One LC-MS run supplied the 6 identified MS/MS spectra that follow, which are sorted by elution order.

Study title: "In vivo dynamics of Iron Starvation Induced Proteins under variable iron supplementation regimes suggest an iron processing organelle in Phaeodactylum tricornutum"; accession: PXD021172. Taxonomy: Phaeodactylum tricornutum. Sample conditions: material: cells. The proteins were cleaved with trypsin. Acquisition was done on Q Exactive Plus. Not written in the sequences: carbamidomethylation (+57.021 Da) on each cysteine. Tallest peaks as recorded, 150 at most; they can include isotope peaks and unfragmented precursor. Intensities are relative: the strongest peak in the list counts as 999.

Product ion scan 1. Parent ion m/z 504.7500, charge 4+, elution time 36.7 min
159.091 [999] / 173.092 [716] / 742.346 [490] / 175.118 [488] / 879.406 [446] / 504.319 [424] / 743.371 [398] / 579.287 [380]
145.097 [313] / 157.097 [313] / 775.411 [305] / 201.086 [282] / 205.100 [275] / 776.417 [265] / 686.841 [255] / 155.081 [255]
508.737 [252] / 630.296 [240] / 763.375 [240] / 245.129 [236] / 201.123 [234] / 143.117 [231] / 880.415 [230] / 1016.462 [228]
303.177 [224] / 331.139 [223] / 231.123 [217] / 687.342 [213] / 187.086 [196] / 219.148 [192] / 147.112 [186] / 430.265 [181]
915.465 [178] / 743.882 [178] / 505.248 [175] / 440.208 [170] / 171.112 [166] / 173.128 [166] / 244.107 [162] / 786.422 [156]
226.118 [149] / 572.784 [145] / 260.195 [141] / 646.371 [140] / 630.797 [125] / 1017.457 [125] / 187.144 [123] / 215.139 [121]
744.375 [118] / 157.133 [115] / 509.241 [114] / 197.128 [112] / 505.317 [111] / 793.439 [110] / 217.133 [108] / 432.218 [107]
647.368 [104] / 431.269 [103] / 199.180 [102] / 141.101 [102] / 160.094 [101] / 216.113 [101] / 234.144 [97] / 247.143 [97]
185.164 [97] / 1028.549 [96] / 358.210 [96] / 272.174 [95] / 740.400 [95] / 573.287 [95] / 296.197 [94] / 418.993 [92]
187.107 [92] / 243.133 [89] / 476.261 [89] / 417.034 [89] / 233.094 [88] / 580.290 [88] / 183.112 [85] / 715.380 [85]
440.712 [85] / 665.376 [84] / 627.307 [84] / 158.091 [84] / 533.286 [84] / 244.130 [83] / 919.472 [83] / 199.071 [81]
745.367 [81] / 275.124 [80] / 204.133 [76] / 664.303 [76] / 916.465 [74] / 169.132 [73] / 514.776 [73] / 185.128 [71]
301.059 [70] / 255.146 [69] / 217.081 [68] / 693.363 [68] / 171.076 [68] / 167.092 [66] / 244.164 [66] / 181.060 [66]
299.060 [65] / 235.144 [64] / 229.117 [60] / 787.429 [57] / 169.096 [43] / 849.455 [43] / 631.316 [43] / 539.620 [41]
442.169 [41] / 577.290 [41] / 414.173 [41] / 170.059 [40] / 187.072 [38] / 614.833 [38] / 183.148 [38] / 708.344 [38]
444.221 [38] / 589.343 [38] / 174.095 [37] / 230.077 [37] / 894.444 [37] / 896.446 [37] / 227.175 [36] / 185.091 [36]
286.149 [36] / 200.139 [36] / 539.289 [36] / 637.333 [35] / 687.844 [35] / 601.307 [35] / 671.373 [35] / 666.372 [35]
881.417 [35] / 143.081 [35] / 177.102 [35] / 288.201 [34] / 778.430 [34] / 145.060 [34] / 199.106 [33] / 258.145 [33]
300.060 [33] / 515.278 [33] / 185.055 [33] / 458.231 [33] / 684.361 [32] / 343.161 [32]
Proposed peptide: AESGWLLDKHHYFEAGR
Match probability: 0.99
PTMs: none; Chemical formula: C92H130N26O26; Mass error: +2.9 ppm; Explained intensity: 37%; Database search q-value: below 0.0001; Species: Phaeodactylum tricornutum; Neutral mass: 2014.971 Da
What each peak is:
y1-NH3 158.091
imm W 159.091
imm W isotope 160.094
a2 173.092
a2 isotope 174.095
y1 175.118
b2 201.086
y3-NH3 286.149
y3 303.177
internal-SGW 331.139
y4 432.218
y7^2+ 440.208
y7^2+ isotope 440.712
internal-SGWL 444.221
y11^3+ 458.231
y8^2+ 508.737
y8^2+ isotope 509.241
y9^2+ 572.784
y9^2+ isotope 573.287
y5 579.287
y5 isotope 580.290
y10^2+ 630.296
y10^2+ isotope 630.797
y11^2+ 686.841
y11^2+ isotope 687.342
y11^2+ 2nd isotope 687.844
y6 742.346
y7 879.406
y7 isotope 880.415
y7 2nd isotope 881.417
y8 1016.462
y8 isotope 1017.457

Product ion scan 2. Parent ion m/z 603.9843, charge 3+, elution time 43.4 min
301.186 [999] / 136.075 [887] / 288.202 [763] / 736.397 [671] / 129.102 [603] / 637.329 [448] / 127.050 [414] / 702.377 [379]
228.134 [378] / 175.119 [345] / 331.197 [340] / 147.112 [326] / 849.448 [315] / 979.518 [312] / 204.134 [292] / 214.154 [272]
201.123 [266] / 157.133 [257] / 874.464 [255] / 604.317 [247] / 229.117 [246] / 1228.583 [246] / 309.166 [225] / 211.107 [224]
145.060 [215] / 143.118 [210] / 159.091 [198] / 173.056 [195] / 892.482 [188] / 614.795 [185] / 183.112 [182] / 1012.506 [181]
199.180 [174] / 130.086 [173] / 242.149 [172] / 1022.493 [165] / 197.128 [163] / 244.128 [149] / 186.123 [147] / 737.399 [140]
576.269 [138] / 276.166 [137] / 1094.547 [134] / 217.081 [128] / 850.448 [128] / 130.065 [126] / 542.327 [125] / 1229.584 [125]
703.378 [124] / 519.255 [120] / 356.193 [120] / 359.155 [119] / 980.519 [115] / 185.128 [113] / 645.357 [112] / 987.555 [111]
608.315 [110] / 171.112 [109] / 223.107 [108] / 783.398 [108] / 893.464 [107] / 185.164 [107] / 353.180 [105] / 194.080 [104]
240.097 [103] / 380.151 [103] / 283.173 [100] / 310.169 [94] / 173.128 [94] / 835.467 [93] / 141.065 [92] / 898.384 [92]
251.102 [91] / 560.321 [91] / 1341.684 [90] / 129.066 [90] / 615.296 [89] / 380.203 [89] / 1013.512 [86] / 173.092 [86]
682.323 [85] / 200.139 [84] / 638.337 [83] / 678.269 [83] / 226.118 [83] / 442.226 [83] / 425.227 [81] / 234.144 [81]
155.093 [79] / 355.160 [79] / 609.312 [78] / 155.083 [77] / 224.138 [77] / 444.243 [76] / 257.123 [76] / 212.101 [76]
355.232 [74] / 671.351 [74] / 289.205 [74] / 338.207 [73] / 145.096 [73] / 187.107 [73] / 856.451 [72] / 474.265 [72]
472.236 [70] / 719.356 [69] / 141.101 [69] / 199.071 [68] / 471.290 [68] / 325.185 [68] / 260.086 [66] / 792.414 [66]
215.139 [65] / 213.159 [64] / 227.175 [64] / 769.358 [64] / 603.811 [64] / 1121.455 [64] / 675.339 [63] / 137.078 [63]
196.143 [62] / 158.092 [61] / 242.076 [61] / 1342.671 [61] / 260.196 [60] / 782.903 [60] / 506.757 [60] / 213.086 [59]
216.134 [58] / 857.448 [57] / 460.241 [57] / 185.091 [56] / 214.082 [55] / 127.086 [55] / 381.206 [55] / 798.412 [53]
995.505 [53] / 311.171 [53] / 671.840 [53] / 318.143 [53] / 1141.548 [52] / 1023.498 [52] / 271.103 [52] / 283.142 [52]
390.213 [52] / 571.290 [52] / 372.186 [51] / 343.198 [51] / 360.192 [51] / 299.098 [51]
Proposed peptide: VQQLISEYFGGKEPSK
Match probability: 0.99
PTMs: none; Chemical formula: C82H128N20O26; Mass error: +0.1 ppm; Explained intensity: 29%; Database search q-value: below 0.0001; Species: Phaeodactylum tricornutum; Neutral mass: 1808.931 Da
What each peak is:
y1-H2O 129.102
y1-NH3 130.086
imm Y 136.075
imm Y isotope 137.078
y1 147.112
a2 200.139
b2-NH3 211.107
y2-H2O 216.134
b2 228.134
y2 234.144
y3 331.197
internal-QLI 355.232
b3 356.193
internal-GGKE 372.186
internal-FGGK 390.213
y8^2+ 425.227
y4-H2O 442.226
y4 460.241
y9^2+ 506.757
y11^2+ 614.795
y11^2+ isotope 615.296
y6 645.357
y7 702.377
y7 isotope 703.378
y13-NH3^2+ 719.356
y14-H2O^2+ 782.903
y14-NH3^2+ 783.398
y8 849.448
y8 isotope 850.448
y9 1012.506
y9 isotope 1013.512
y10 1141.548
y11 1228.583
y11 isotope 1229.584
y12 1341.684

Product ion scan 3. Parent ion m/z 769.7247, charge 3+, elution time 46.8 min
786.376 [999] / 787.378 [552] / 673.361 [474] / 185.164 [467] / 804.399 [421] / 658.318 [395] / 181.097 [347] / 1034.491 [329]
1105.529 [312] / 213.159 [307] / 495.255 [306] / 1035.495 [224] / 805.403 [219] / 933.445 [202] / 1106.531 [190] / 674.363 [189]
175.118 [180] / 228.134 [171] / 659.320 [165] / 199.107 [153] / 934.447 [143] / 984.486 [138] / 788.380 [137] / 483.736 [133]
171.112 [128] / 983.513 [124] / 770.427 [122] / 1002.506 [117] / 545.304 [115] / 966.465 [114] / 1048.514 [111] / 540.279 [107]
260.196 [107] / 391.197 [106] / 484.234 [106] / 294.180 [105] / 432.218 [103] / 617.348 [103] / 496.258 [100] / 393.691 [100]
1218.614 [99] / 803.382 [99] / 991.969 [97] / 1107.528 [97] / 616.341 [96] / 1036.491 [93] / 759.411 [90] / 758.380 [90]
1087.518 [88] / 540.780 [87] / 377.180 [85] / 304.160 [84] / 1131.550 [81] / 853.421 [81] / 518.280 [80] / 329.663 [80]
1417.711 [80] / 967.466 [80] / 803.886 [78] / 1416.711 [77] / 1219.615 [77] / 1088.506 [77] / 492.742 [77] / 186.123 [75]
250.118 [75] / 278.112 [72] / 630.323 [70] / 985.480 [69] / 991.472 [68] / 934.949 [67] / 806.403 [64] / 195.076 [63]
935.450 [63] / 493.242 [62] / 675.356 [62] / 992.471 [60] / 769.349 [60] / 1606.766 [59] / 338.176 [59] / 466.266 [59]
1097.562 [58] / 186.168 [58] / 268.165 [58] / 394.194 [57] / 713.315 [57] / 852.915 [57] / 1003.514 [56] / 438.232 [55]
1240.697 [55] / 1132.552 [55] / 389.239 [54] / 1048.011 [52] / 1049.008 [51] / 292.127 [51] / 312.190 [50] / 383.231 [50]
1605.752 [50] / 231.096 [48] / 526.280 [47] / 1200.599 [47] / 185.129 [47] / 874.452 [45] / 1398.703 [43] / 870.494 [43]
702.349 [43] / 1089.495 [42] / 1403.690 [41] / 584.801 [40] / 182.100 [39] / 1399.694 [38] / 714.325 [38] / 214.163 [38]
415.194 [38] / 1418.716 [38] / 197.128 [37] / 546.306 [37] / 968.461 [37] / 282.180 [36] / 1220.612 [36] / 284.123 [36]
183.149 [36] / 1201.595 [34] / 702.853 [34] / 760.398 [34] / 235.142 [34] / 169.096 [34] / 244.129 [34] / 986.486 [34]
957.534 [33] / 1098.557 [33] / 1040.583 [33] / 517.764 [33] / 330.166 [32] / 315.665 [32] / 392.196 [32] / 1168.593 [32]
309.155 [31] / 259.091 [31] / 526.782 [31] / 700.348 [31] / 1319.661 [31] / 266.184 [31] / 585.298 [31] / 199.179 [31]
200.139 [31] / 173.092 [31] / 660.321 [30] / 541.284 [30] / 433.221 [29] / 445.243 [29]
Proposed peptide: VIINYVSDGSKEGADAAVEEIK
Match probability: 0.90
PTMs: none; Chemical formula: C100H163N25O37; Mass error: -5.2 ppm; Explained intensity: 21%; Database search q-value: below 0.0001; Species: Phaeodactylum tricornutum; Neutral mass: 2306.152 Da
What each peak is:
a2 185.164
a2 isotope 186.168
b2 213.159
b2 isotope 214.163
y2 260.196
internal-NYV 377.180
y3 389.239
internal-INY 391.197
internal-INY isotope 392.196
y4 518.280
y5 617.348
y12^2+ 630.323
y14^2+ 702.349
y14^2+ isotope 702.853
y16^2+ 803.382
y16^2+ isotope 803.886
y17^2+ 852.915
y17^2+ isotope 853.421
y8 874.452
y10-H2O 984.486
y19^2+ 991.472
y19^2+ isotope 991.969
y19^2+ 2nd isotope 992.471
y10 1002.506
y10 isotope 1003.514
y20^2+ 1048.011
b10 1048.514
y11 1131.550
y11 isotope 1132.552
y14 1403.690
b14-NH3 1416.711
b14-NH3 isotope 1417.711
b14-NH3 2nd isotope 1418.716
y16 1605.752
y16 isotope 1606.766

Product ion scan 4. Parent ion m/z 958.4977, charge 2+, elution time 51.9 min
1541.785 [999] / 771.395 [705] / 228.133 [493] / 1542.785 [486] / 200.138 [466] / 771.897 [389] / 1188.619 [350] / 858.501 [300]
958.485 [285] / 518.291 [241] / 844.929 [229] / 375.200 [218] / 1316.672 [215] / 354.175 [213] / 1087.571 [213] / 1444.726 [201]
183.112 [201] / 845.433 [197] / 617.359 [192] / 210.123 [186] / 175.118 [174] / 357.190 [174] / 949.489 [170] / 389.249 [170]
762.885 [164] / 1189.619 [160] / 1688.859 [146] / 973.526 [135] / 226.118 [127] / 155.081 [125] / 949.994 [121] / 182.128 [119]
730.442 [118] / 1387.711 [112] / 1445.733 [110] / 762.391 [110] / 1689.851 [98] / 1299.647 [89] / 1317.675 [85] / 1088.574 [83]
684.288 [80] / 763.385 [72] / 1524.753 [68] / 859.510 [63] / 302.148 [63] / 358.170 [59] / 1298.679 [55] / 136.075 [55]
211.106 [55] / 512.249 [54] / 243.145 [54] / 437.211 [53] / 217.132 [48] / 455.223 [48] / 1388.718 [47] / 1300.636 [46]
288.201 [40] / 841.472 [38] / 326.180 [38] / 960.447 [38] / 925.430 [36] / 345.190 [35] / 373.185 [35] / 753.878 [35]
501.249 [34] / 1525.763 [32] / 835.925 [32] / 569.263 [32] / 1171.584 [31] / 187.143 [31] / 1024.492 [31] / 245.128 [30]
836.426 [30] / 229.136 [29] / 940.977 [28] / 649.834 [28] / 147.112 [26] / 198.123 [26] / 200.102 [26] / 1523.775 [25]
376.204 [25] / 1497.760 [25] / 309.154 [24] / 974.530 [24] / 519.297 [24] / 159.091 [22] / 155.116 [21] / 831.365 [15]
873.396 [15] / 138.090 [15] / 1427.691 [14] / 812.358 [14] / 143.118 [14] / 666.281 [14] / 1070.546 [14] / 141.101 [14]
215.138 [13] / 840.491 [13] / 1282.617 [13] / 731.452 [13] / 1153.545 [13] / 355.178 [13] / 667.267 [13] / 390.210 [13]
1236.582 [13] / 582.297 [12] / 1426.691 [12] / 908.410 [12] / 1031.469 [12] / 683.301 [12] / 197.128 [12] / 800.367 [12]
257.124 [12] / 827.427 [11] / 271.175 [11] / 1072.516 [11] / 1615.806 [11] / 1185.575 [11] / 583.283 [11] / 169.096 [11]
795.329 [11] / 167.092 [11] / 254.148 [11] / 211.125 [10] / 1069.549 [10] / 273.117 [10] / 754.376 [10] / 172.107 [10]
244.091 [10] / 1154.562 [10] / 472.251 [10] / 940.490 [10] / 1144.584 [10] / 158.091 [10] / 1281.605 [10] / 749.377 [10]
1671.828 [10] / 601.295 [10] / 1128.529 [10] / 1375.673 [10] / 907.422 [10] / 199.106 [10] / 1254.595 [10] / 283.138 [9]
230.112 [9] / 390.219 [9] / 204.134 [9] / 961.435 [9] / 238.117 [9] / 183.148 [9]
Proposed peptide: QVFPGAQTNDQLVETIR
Match probability: 0.99
PTMs: none; Chemical formula: C83H134N24O28; Mass error: +0.5 ppm; Explained intensity: 84%; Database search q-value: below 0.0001; Species: Phaeodactylum tricornutum; Neutral mass: 1914.981 Da
What each peak is:
internal-PG 155.081
y1-NH3 158.091
internal-AQ-CO 172.107
y1 175.118
internal-TI-CO 187.143
internal-TI-H2O 197.128
internal-AQ 200.102
a2 200.138
b2-H2O 210.123
b2-NH3 211.106
b2-H2O isotope 211.125
internal-TI 215.138
internal-FP-CO 217.132
internal-PGA 226.118
b2 228.133
b2 isotope 229.136
internal-QT 230.112
internal-DQ 244.091
internal-FP 245.128
internal-GAQ 257.124
y2-NH3 271.175
y2 288.201
internal-FPG 302.148
internal-PGAQ 354.175
internal-PGAQ isotope 355.178
b3-H2O 357.190
b3-NH3 358.170
internal-FPGA 373.185
b3 375.200
b3 isotope 376.204
y3 389.249
b4-NH3 455.223
b4 472.251
b5-NH3 512.249
y4 518.291
y4 isotope 519.297
internal-PGAQTN 569.263
b6-H2O 582.297
b6-NH3 583.283
y5 617.359
y11-H2O^2+ 649.834
y6 730.442
y6 isotope 731.452
y14-H2O^2+ 762.391
y14-NH3^2+ 762.885
y14-NH3^2+ isotope 763.385
y14^2+ 771.395
y14^2+ isotope 771.897
y15-H2O^2+ 835.925
y15-H2O^2+ isotope 836.426
y7-H2O 840.491
y7-NH3 841.472
y15^2+ 844.929
y15^2+ isotope 845.433
y7 858.501
y7 isotope 859.510
precursor-H2O^2+ 949.489
precursor-H2O^2+ isotope 949.994
y8 973.526
y8 isotope 974.530
y9-H2O 1069.549
y9-NH3 1070.546
y9 1087.571
y9 isotope 1088.574
y10-NH3 1171.584
y10 1188.619
y10 isotope 1189.619
b12-H2O 1281.605
b12-H2O isotope 1282.617
y11 1316.672
y11 isotope 1317.675
y12 1387.711
y12 isotope 1388.718
y13 1444.726
y13 isotope 1445.733
y14-H2O 1523.775
y14-NH3 1524.753
y14-NH3 isotope 1525.763
y14 1541.785
y14 isotope 1542.785
y15-NH3 1671.828
y15 1688.859
y15 isotope 1689.851

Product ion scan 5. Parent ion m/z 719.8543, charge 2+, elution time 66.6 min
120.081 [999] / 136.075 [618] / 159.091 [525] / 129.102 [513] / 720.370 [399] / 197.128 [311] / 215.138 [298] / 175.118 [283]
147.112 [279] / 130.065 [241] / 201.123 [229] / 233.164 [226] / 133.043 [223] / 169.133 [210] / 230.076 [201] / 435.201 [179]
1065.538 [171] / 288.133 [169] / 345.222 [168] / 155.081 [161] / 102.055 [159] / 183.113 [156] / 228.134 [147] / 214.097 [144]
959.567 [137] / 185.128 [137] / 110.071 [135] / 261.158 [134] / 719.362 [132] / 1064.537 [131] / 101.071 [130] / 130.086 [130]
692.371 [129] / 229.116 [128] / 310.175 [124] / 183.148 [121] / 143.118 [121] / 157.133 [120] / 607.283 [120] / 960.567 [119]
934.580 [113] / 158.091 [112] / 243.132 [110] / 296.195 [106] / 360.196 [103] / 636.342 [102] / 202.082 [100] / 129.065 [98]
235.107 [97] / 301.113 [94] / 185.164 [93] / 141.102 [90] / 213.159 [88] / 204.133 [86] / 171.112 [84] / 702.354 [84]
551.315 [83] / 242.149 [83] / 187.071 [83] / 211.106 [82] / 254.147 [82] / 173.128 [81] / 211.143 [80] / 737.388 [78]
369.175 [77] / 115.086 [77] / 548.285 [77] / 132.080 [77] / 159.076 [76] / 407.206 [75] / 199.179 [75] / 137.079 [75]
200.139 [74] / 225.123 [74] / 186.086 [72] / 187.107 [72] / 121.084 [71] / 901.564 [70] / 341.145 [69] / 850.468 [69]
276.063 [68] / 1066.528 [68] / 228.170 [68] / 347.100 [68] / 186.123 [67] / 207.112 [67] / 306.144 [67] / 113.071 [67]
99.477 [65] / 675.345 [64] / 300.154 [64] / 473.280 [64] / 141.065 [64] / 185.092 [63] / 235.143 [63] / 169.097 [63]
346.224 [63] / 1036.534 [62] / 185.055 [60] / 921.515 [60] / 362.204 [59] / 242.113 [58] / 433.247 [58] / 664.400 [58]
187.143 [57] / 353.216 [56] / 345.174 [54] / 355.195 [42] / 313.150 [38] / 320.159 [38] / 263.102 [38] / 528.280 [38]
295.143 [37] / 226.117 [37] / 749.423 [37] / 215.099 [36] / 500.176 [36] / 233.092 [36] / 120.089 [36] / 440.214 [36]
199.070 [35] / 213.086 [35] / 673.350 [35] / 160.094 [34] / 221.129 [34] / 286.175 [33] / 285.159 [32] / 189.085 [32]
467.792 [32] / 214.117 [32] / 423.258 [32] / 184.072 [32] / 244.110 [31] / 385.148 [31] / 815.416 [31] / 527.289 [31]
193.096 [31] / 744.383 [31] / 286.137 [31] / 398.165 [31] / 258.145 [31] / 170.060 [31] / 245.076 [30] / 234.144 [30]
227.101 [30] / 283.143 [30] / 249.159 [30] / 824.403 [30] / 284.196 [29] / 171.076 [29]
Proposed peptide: ELCDAWLQLYK
Match probability: 0.99
PTMs: only the fixed ones; Chemical formula: C66H99N15O19S; Mass error: -1.5 ppm; Explained intensity: 24%; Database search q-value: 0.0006; Species: Phaeodactylum tricornutum; Neutral mass: 1437.694 Da
What each peak is:
imm Q 101.071
a1 102.055
y1-H2O 129.102
y1-NH3 130.086
imm C(cam) 133.043
imm Y 136.075
imm Y isotope 137.079
y1 147.112
imm W 159.091
imm W isotope 160.094
a2 215.138
b2-H2O 225.123
b2 243.132
y2 310.175
internal-CDA 347.100
b3-H2O 385.148
y3 423.258
b4-H2O 500.176
y4 551.315
y5 664.400
y6 850.468
y7 921.515
y8 1036.534

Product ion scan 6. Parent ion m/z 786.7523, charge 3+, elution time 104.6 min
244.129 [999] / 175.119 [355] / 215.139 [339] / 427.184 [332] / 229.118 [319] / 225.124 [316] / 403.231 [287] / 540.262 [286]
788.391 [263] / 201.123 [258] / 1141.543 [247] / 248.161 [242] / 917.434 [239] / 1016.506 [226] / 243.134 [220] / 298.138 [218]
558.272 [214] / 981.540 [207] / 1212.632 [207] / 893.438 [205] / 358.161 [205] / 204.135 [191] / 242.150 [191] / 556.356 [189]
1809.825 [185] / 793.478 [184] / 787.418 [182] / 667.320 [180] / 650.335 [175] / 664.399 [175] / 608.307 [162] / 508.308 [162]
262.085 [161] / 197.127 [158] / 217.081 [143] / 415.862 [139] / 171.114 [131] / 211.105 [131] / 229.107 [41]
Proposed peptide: [Acetyl]-SLDSLLSELKTLVENGDVAQGK
Match probability: 0.90
PTMs: acetylation on the N-terminus; Chemical formula: C101H172N26O38; Mass error: +1.1 ppm; Explained intensity: 34%; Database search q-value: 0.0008; Species: Phaeodactylum tricornutum; Neutral mass: 2357.235 Da
What each peak is:
y2 204.135
a2 215.139
b2-H2O 225.124
b2 243.134
b3 358.161
y4 403.231
b4-H2O 427.184
b5-H2O 540.262
y8 788.391
y9 917.434
y10 1016.506
b11-NH3 1212.632